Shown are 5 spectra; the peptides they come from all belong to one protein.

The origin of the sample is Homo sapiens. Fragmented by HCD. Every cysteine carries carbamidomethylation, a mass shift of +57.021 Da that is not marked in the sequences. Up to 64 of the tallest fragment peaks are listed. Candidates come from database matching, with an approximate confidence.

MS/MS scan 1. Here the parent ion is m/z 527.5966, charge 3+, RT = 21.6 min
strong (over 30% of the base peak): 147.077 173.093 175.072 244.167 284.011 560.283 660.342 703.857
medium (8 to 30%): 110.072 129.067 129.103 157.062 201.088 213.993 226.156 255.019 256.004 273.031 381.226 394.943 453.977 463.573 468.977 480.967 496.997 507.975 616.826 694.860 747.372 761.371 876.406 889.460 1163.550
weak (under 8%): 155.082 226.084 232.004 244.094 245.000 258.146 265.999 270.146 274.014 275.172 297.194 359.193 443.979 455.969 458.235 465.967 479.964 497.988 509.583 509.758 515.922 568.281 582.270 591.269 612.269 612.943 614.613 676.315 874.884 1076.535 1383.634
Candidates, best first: {"SSSSLTEKDQHHPK": "99%"}
Ion assignments:
m/z 244.167: y2
m/z 381.226: y3
m/z 761.371: y6
m/z 889.460: y7
m/z 509.758: y8++
m/z 560.283: y9++
m/z 616.826: y10++
m/z 660.342: y11++
m/z 703.857: y12++
m/z 747.372: y13++
m/z 175.072: b2
m/z 129.103: y1-H2O
m/z 226.156: y2-H2O
m/z 157.062: b2-H2O
m/z 244.094: b3-H2O
m/z 147.077: a2
m/z 258.146: int. EK
m/z 359.193: int. TEK
m/z 110.072: H immonium

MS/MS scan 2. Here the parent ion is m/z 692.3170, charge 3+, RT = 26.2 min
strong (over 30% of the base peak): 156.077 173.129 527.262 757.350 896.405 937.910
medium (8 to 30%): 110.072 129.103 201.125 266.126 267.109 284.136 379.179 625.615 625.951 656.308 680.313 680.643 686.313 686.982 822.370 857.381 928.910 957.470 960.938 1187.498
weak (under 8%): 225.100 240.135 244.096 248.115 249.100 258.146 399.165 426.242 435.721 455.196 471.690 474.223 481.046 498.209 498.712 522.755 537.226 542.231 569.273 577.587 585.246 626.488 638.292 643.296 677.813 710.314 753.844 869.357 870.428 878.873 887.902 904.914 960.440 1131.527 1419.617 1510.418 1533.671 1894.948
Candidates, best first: {"SLGSSHSNSSSSSLTEKDQH": "99%"}
Ion assignments:
m/z 156.077: y1
m/z 284.136: y2
m/z 399.165: y3
m/z 527.262: y4
m/z 757.350: y6
m/z 379.179: y6++
m/z 870.428: y7
m/z 435.721: y7++
m/z 957.470: y8
m/z 522.755: y9++
m/z 1131.527: y10
m/z 753.844: y14++
m/z 822.370: y15++
m/z 937.910: y18++
m/z 625.615: y18+++
m/z 201.125: b2
m/z 258.146: b3
m/z 569.273: b6
m/z 656.308: b7
m/z 857.381: b9
m/z 1419.617: b15
m/z 710.314: b15++
m/z 896.405: b18++
m/z 960.440: b19++
m/z 266.126: y2-H2O
m/z 267.109: y2-NH3
m/z 928.910: y18-H2O++
m/z 240.135: b3-H2O
m/z 638.292: b7-H2O
m/z 1187.498: b13-H2O
m/z 887.902: b18-NH3++
m/z 173.129: a2
m/z 686.313: parent-H2O+++
m/z 225.100: int. SH
m/z 474.223: int. TEKD
m/z 110.072: H immonium
m/z 625.951: y18+++ iso1
m/z 960.938: b19++ iso1

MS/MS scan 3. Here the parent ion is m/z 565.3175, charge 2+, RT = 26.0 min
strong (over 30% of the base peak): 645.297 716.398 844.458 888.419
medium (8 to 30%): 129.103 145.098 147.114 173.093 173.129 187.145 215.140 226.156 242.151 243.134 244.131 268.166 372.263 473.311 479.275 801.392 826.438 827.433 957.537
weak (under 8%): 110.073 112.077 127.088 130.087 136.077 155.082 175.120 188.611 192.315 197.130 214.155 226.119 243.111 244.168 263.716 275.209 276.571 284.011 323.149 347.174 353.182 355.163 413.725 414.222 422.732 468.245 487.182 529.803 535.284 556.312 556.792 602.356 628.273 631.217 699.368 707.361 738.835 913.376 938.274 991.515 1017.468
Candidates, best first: {"ATIQNETPKK": "99%"}
Ion assignments:
m/z 147.114: y1
m/z 275.209: y2
m/z 372.263: y3
m/z 473.311: y4
m/z 602.356: y5
m/z 716.398: y6
m/z 844.458: y7
m/z 422.732: y7++
m/z 957.537: y8
m/z 479.275: y8++
m/z 529.803: y9++
m/z 173.093: b2
m/z 129.103: y1-H2O
m/z 130.087: y1-NH3
m/z 699.368: y6-NH3
m/z 827.433: y7-NH3
m/z 413.725: y7-H2O++
m/z 414.222: y7-NH3++
m/z 155.082: b2-H2O
m/z 268.166: b3-H2O
m/z 145.098: a2
m/z 556.312: parent-H2O++
m/z 187.145: int. TI-CO
m/z 197.130: int. TI-H2O
m/z 214.155: int. IQ-CO
m/z 215.140: int. TI
m/z 226.156: int. PK
m/z 242.151: int. IQ
m/z 243.111: int. QN

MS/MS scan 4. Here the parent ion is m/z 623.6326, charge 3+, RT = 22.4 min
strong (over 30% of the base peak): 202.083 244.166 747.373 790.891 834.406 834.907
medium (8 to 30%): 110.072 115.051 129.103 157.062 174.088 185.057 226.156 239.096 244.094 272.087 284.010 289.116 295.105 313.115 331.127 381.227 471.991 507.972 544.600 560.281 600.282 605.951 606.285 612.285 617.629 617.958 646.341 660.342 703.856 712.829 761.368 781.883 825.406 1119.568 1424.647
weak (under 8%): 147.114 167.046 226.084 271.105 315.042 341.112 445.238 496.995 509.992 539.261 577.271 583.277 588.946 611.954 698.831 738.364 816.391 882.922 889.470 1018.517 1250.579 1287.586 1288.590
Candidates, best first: {"SNSSSSSLTEKDQHHPK": "99%"}
Ion assignments:
m/z 147.114: y1
m/z 244.166: y2
m/z 381.227: y3
m/z 646.341: y5
m/z 761.368: y6
m/z 889.470: y7
m/z 445.238: y7++
m/z 1018.517: y8
m/z 1119.568: y9
m/z 560.281: y9++
m/z 660.342: y11++
m/z 703.856: y12++
m/z 747.373: y13++
m/z 790.891: y14++
m/z 834.406: y15++
m/z 202.083: b2
m/z 289.116: b3
m/z 129.103: y1-H2O
m/z 226.156: y2-H2O
m/z 738.364: y13-H2O++
m/z 781.883: y14-H2O++
m/z 825.406: y15-H2O++
m/z 882.922: y16-NH3++
m/z 185.057: b2-NH3
m/z 271.105: b3-H2O
m/z 272.087: b3-NH3
m/z 174.088: a2
m/z 617.629: parent-H2O+++
m/z 617.958: parent-NH3+++
m/z 244.094: int. DQ
m/z 110.072: H immonium
m/z 834.907: y15++ iso1

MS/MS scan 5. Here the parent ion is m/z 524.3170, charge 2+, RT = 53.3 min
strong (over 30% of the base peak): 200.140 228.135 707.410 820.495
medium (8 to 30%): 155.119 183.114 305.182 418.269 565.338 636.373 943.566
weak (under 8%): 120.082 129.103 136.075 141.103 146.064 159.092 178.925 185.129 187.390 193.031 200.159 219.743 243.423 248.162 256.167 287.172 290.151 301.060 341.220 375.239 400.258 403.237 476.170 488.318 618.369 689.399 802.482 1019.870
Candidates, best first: {"NIIAAFIGTK": "99%"}
Ion assignments:
m/z 248.162: y2
m/z 305.182: y3
m/z 418.269: y4
m/z 565.338: y5
m/z 636.373: y6
m/z 707.410: y7
m/z 820.495: y8
m/z 228.135: b2
m/z 341.220: b3
m/z 129.103: y1-H2O
m/z 287.172: y3-H2O
m/z 400.258: y4-H2O
m/z 618.369: y6-H2O
m/z 689.399: y7-H2O
m/z 802.482: y8-H2O
m/z 200.140: a2
m/z 185.129: int. IA
m/z 256.167: int. IAA
m/z 290.151: int. AAF
m/z 403.237: int. IAAF
m/z 120.082: F immonium

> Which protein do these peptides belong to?
Protein FAM76B (FAM76B, Q5HYJ3).

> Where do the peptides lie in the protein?
NIIAAFIGTK (77-86), SLGSSHSNSSSSSLTEKDQH (148-167), SNSSSSSLTEKDQHHPK (154-170), SSSSLTEKDQHHPK (157-170), ATIQNETPKK (209-218).

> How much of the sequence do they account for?
Of 339 residues, they cover 43 (13%).